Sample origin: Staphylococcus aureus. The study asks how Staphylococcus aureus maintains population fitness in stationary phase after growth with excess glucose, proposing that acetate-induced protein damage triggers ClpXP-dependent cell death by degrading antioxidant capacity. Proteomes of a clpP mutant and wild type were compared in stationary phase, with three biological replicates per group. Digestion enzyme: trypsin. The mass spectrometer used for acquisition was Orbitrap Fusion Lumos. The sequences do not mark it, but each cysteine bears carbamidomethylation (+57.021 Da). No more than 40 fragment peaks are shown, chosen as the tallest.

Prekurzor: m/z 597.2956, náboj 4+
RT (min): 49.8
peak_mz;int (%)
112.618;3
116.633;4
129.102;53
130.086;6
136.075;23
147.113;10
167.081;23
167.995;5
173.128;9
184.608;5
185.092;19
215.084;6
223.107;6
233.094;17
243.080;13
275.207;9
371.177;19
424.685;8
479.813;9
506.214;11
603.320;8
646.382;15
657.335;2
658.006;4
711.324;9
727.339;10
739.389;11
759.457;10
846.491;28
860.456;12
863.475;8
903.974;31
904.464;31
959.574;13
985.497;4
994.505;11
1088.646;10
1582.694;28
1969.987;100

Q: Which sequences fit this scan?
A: EMGVYSELHDHEISIEEIKK
Probability: 99%

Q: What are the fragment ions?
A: y1+ (147.113); y2+ (275.207); y5+ (646.382); y6+ (759.457); y7+ (846.491); y8+ (959.574); y12++ (739.389); y14++ (860.456); y15++ (903.974); y16+ (1969.987); y16++ (985.497); y16+++ (657.335); y1-H2O+ (129.102); y1-NH3+ (130.086); b2-H2O+ (243.080); a2+ (233.094); imm(Y) (136.075)

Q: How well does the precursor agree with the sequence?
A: Compared with the calculated m/z (597.2953), the error amounts to +0.4 ppm.

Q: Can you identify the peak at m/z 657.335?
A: Peak m/z 657.335 -> y16+++: the last 16 residues (YSELHDHEISIEEIKK), charge 3+.

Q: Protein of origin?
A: GMP synthase [glutamine-hydrolyzing] (guaA, P64296), residues 29 to 48.

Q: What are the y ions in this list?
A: y1, y2, y5, y6, y7, y8, y12, y14, y15 and y16.